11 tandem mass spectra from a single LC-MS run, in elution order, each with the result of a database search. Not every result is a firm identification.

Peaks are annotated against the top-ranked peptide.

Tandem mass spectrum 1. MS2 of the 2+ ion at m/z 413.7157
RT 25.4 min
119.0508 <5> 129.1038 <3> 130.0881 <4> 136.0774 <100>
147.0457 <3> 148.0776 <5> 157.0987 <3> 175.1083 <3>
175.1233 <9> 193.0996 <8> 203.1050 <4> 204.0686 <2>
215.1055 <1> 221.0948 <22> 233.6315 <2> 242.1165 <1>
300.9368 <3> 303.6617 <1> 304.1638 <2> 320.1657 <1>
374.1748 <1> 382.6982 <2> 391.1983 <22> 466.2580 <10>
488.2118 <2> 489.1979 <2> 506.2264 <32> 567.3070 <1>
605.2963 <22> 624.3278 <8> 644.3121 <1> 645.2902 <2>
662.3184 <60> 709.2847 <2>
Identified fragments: 175.1233 y1 +R | 466.2580 y4 +PGH | 233.6315 y4²⁺ | 567.3070 y5 +T | 624.3278 y6 +G | 203.1050 b2 +TT | 303.6617 y6-H2O²⁺ | 242.1165 b3-H2O | 175.1083 a2
Interpretation: TTGTPGHR [70%]; else something else [30%]

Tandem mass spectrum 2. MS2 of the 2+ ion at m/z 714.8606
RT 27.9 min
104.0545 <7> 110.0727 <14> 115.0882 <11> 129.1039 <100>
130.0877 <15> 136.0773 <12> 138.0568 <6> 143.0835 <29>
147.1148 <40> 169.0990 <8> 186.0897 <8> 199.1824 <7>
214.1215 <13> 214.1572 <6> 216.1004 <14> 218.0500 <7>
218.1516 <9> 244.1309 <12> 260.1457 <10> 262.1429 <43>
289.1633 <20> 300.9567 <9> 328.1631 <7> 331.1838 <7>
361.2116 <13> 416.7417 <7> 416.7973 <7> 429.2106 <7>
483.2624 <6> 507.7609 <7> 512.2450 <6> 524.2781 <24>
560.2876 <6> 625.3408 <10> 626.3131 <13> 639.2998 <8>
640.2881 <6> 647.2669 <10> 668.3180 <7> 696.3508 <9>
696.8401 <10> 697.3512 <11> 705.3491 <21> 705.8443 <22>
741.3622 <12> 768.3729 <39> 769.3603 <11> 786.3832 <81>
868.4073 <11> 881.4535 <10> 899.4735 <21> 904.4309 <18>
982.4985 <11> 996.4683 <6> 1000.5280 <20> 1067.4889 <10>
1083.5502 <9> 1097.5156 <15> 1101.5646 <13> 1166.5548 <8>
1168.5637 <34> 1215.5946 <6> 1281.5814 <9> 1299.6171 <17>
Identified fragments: 147.1148 y1 +K | 262.1429 y2 +D | 361.2116 y3 +V | 524.2781 y4 +Y | 639.2998 y5 +D | 868.4073 y7 +TQ | 996.4683 y8 +Q | 1097.5156 y9 +T | 1168.5637 y10 +A | 1299.6171 y11 +M | 260.1457 b2 +KM | 331.1838 b3 +A | 560.2876 b5 +TQ | 904.4309 b8 +TQD | 1067.4889 b9 +Y | 1166.5548 b10 +V | 1281.5814 b11 +D | 129.1039 y1-H2O | 130.0877 y1-NH3 | 244.1309 y2-H2O | 705.3491 precursor-H2O²⁺ | 705.8443 precursor-NH3²⁺ | 104.0545 immonium M | 136.0773 immonium Y
Interpretation: KMATQTQDYVDK via the M+1 peak [99%]

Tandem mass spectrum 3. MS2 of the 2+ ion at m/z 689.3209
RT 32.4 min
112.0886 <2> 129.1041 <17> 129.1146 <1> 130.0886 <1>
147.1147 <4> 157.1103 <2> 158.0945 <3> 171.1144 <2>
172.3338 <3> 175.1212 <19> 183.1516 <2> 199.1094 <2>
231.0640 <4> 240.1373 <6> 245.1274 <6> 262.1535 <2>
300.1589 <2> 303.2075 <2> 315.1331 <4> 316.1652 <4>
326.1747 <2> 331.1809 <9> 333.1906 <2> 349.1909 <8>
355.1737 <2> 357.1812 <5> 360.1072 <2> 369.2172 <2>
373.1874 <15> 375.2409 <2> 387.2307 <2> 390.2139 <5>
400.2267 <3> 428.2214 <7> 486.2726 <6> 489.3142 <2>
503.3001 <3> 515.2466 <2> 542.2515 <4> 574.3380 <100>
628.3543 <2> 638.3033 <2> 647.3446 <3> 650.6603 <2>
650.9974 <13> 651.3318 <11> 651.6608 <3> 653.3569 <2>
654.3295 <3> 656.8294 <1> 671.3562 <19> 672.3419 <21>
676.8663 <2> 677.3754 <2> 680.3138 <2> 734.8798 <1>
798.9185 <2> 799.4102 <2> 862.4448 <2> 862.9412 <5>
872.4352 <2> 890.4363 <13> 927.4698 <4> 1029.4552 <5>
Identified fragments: 147.1147 y1 +K | 349.1909 y2 +W(+15.99) | 890.4363 y7 | 231.0640 b2 +DD | 360.1072 b3 +E | 1029.4552 b9 | 129.1041 y1-H2O | 130.0886 y1-NH3 | 331.1809 y2-H2O | 680.3138 precursor-H2O²⁺
Interpretation: DDEKPSLEDW(+15.99)K [40%]; else something else [60%]

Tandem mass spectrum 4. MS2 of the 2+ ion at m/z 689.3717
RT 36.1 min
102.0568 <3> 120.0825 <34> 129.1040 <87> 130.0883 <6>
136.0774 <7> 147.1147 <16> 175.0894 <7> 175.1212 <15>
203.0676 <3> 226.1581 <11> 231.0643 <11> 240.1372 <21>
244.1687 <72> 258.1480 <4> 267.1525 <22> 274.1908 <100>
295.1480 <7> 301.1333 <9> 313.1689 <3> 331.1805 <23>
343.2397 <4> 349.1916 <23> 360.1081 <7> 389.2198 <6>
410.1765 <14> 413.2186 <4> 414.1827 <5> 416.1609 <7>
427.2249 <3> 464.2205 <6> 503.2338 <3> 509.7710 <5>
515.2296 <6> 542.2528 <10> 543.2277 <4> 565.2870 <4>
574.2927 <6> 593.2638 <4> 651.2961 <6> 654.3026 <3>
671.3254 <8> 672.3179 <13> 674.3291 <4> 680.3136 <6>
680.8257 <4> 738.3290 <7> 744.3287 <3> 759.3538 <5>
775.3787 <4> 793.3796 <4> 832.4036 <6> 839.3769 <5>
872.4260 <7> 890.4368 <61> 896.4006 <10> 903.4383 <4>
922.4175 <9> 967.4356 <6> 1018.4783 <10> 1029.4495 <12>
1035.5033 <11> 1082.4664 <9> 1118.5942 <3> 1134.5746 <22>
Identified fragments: 147.1147 y1 +K | 244.1687 y2 +P | 343.2397 y3 +V | 1118.5942 y10 | 503.2338 b4 | 759.3538 b7 +QGA | 922.4175 b8 +Y | 1035.5033 b9 +L | 1134.5746 b10 +V | 129.1040 y1-H2O | 130.0883 y1-NH3 | 226.1581 y2-H2O | 1018.4783 b9-NH3 | 136.0774 immonium Y
Interpretation: KMQDQGAYLVPK [99%]

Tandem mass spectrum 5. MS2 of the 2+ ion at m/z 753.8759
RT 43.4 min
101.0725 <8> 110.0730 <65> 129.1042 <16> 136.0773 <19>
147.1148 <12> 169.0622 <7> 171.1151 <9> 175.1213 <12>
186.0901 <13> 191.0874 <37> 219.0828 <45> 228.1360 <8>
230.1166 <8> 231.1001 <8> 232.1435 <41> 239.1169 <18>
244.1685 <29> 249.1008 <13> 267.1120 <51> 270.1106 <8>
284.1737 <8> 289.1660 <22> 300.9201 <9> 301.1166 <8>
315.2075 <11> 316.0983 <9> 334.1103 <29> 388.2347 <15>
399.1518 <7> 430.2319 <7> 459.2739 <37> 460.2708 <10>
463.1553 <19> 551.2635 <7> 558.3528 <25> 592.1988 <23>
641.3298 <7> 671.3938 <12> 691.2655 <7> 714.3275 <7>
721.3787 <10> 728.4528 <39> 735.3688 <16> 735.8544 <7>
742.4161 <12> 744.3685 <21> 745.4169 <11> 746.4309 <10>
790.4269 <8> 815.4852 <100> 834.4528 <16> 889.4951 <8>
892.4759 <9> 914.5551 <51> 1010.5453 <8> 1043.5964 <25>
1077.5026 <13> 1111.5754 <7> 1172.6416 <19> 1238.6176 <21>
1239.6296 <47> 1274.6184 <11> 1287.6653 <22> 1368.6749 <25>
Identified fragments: 175.1213 y1 +R | 289.1660 y2 +N | 388.2347 y3 +V | 459.2739 y4 +A | 728.4528 y7 +GLV | 815.4852 y8 +S | 914.5551 y9 +V | 1043.5964 y10 +E | 1172.6416 y11 +E | 1287.6653 y12 +D | 219.0828 b2 +M(+15.99)A | 334.1103 b3 +D | 463.1553 b4 +E | 592.1988 b5 +E | 691.2655 b6 +V | 270.1106 b3-CH4SO | 316.0983 b3-H2O | 191.0874 a2 | 721.3787 precursor-CH4SO²⁺ | 744.3685 precursor-H2O²⁺ | 171.1151 int. GL
Interpretation: M(+15.99)ADEEVSGLVAVNR via the M+1 peak [99%]

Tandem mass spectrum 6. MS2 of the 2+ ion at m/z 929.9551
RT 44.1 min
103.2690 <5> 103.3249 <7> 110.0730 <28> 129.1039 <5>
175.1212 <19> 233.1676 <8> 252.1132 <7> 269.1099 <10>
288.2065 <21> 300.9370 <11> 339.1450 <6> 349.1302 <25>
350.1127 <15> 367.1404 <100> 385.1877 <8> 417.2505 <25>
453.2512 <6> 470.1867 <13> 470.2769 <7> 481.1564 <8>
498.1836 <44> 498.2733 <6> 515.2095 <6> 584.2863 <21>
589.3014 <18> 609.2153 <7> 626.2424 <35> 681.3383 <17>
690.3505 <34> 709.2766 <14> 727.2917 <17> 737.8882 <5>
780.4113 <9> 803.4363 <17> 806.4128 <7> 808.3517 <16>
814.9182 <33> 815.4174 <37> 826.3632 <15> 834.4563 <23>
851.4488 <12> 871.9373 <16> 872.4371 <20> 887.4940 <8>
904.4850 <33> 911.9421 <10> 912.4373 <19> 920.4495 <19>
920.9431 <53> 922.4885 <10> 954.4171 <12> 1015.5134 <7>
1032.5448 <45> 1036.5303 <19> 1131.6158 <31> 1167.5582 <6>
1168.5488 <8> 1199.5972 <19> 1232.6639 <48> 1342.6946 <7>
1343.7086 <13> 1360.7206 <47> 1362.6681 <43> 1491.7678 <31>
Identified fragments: 175.1212 y1 +R | 288.2065 y2 +L | 417.2505 y3 +E | 589.3014 y5 +GD | 690.3505 y6 +T | 803.4363 y7 +I | 904.4850 y8 +T | 1032.5448 y9 +Q | 1131.6158 y10 +V | 1232.6639 y11 +T | 1360.7206 y12 +Q | 1491.7678 y13 +M | 814.9182 y14²⁺ +H | 871.9373 y15²⁺ +N | 367.1404 b3 +DNH | 498.1836 b4 +M | 626.2424 b5 +Q | 727.2917 b6 +T | 826.3632 b7 +V | 954.4171 b8 +Q | 1168.5488 b10 +TI | 1015.5134 y9-NH3 | 1343.7086 y12-NH3 | 349.1302 b3-H2O | 350.1127 b3-NH3 | 481.1564 b4-NH3 | 609.2153 b5-NH3 | 709.2766 b6-H2O | 808.3517 b7-H2O | 339.1450 a3 | 470.1867 a4 | 920.4495 precursor-H2O²⁺ | 920.9431 precursor-NH3²⁺ | 252.1132 int. NH | 269.1099 int. HM | 110.0730 immonium H | 815.4174 y14²⁺ 13C | 872.4371 y15²⁺ 13C
Interpretation: DNHMQTVQTITGDELR via the M+1 peak [99%]

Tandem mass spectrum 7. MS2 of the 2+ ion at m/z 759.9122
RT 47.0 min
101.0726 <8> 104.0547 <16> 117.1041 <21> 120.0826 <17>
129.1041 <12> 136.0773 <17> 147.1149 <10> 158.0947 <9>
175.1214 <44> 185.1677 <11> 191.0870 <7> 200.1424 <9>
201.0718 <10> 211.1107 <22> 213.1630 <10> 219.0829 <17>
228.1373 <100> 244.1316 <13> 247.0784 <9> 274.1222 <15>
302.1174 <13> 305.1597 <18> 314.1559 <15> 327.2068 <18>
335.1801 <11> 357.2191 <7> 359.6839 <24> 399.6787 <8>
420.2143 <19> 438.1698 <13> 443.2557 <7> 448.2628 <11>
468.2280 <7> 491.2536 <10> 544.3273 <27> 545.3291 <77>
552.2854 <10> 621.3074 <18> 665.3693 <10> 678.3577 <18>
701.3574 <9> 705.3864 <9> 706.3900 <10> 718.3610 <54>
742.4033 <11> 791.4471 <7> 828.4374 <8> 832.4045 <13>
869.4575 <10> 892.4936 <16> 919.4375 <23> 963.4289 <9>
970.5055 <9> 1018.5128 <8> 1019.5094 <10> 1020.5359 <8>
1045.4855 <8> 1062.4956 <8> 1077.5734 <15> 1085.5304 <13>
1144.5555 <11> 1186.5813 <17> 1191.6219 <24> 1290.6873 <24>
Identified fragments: 147.1149 y1 +K | 335.1801 y3 +GM | 448.2628 y4 +L | 678.3577 y6 +TE | 791.4471 y7 +I | 892.4936 y8 +T | 1077.5734 y10 +GQ | 1191.6219 y11 +N | 1290.6873 y12 +V | 228.1373 b2 +VQ | 327.2068 b3 +V | 129.1041 y1-H2O | 211.1107 b2-NH3 | 200.1424 a2 | 101.0726 immonium Q | 104.0547 immonium M
Interpretation: VQVNGQTITELGMK via the M+1 peak [99%]

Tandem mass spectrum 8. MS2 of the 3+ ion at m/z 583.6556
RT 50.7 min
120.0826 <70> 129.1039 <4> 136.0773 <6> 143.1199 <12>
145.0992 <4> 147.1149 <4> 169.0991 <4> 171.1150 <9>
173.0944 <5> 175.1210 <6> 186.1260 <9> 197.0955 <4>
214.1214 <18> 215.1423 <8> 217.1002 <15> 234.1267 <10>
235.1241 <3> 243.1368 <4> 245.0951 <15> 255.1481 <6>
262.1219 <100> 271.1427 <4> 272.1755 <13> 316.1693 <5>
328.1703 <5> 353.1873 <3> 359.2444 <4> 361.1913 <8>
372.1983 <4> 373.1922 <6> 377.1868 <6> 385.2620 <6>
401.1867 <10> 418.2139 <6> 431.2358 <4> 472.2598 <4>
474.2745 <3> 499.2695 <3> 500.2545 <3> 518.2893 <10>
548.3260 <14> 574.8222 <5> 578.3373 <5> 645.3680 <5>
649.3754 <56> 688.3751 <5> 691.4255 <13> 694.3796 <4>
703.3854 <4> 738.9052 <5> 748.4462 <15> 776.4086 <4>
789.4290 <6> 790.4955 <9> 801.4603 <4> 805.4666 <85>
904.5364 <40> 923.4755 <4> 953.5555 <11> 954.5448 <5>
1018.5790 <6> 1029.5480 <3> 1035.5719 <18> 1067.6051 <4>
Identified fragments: 175.1210 y1 +R | 359.2444 y3 +AI | 474.2745 y4 +D | 688.3751 y6 +VD | 801.4603 y7 +L | 1035.5719 y9 +PH | 518.2893 y9²⁺ | 703.3854 y12²⁺ +EQL | 738.9052 y13²⁺ +A | 789.4290 y14²⁺ +T | 171.1150 b2 +VA | 694.3796 y12-H2O²⁺ | 143.1199 a2
Interpretation: VATAEQLPHLVDDAIR via the M+1 peak [90%]

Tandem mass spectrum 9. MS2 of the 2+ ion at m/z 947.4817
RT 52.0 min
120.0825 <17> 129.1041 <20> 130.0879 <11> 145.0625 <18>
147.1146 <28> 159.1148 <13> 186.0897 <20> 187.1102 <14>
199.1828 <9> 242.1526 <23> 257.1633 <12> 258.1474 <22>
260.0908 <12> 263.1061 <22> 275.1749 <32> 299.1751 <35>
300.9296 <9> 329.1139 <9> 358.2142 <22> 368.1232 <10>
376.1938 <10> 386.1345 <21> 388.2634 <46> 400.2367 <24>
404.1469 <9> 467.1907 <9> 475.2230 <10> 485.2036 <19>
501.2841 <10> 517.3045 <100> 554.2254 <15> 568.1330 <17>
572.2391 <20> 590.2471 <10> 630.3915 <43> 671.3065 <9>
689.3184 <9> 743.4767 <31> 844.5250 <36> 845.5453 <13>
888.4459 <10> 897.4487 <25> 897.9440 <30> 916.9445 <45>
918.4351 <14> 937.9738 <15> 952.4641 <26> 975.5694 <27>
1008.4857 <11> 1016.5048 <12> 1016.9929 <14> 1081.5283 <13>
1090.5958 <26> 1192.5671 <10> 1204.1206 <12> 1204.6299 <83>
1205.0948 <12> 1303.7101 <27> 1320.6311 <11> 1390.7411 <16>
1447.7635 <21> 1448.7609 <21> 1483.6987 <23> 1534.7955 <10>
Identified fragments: 147.1146 y1 +K | 275.1749 y2 +Q | 388.2634 y3 +L | 517.3045 y4 +E | 630.3915 y5 +I | 743.4767 y6 +L | 844.5250 y7 +T | 975.5694 y8 +M | 1090.5958 y9 +D | 1204.6299 y10 +N | 1303.7101 y11 +V | 1390.7411 y12 +S | 1447.7635 y13 +G | 1534.7955 y14 +S | 897.4487 y17²⁺ +SN(+0.98)G | 187.1102 b2 +VS | 590.2471 b7 | 689.3184 b8 +V | 129.1041 y1-H2O | 130.0879 y1-NH3 | 257.1633 y2-H2O | 258.1474 y2-NH3 | 888.4459 y17-H2O²⁺ | 485.2036 b6-H2O | 572.2391 b7-H2O | 671.3065 b8-H2O | 159.1148 a2 | 937.9738 precursor-H2O²⁺ | 145.0625 int. GS | 242.1526 int. LQ | 260.0908 int. SN(+0.98)G | 897.9440 y17²⁺ 13C | 1448.7609 y13 13C
Interpretation: VSN(+0.98)GSGSVNDMTLIELQK via the M+1 peak [90%]

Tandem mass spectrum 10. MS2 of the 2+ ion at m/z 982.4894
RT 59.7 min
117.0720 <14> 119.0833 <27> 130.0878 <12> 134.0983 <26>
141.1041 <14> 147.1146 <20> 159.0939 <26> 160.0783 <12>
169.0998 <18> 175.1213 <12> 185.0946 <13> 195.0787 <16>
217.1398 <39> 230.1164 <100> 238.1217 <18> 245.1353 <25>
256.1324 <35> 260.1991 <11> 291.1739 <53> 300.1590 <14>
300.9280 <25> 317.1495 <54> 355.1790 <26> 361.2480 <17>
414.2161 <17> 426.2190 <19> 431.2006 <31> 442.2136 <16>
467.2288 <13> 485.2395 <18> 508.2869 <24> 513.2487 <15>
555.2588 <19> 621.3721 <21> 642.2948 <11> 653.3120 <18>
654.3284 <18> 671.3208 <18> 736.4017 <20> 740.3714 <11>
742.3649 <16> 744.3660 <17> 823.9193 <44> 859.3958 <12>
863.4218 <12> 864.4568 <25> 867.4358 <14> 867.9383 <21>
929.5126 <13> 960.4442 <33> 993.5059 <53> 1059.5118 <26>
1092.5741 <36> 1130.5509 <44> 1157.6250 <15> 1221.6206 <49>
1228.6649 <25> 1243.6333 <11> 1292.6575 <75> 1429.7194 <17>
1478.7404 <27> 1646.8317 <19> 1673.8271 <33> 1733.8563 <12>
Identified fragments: 147.1146 y1 +K | 260.1991 y2 +L | 361.2480 y3 +T | 508.2869 y4 +M(+15.99) | 621.3721 y5 +I | 736.4017 y6 +D | 864.4568 y7 +Q | 993.5059 y8 +E | 1092.5741 y9 +V | 1221.6206 y10 +E | 1292.6575 y11 +A | 1478.7404 y12 +W | 1646.8317 y14 +PA | 823.9193 y14²⁺ | 1733.8563 y15 +S | 867.4358 y15²⁺ | 230.1164 b2 +TQ | 317.1495 b3 +S | 485.2395 b5 +PA | 671.3208 b6 +W | 742.3649 b7 +A | 130.0878 y1-NH3 | 1157.6250 y10-CH4SO | 1228.6649 y11-CH4SO | 467.2288 b5-H2O | 653.3120 b6-H2O | 141.1041 int. PA-CO | 169.0998 int. PA | 185.0946 int. SP | 238.1217 int. SPA-H2O | 256.1324 int. SPA | 300.1590 int. AEV | 355.1790 int. PAW | 426.2190 int. PAWA | 442.2136 int. SPAW | 654.3284 int. PAWAEV | 159.0939 immonium W | 867.9383 y15²⁺ 13C
Interpretation: TQSPAWAEVEQDIM(+15.99)TLK via the M+1 peak [99%]

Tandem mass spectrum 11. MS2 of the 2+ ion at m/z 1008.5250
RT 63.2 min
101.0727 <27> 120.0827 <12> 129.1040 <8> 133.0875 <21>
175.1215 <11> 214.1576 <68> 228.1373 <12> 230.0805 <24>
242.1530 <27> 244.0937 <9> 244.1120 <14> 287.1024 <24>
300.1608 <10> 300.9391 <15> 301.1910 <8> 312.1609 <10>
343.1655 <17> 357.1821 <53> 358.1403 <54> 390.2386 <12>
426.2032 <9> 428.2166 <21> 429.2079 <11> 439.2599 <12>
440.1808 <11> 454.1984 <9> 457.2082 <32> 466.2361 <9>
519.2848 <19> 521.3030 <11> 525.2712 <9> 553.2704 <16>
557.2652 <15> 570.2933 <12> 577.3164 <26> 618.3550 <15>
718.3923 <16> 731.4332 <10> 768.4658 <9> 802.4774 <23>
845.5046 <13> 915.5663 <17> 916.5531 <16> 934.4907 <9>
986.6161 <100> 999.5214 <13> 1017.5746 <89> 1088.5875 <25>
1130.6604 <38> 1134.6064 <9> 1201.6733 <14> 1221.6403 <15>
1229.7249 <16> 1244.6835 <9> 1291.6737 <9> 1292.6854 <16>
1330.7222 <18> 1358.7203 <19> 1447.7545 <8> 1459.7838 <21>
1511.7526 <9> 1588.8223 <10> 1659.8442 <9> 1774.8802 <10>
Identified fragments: 390.2386 y4 | 519.2848 y5 +E | 618.3550 y6 +V | 731.4332 y7 +L | 802.4774 y8 +A | 915.5663 y9 +I | 1244.6835 y12 +DDV | 1358.7203 y13 +N | 1459.7838 y14 +T | 1588.8223 y15 +E | 1659.8442 y16 +A | 1774.8802 y17 +D | 242.1530 b2 +(+57.02)-AL | 357.1821 b3 +D | 428.2166 b4 +A | 557.2652 b5 +E | 129.1040 y1-H2O | 301.1910 y3-H2O | 101.0727 a1 | 214.1576 a2 | 999.5214 precursor-H2O²⁺ | 300.1608 int. LDA
Interpretation: (+57.02)-ALDAETNDDVIALVEAATK [70%]; else something else [30%]

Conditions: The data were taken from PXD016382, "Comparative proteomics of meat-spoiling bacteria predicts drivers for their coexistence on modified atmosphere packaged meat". Experimental condition: material: bacterial cells; medium: meat simulation medium; time: exponential growth phase. Proteolysis: trypsin. The instrument was Q Exactive HF-X, and the fragmentation method was HCD.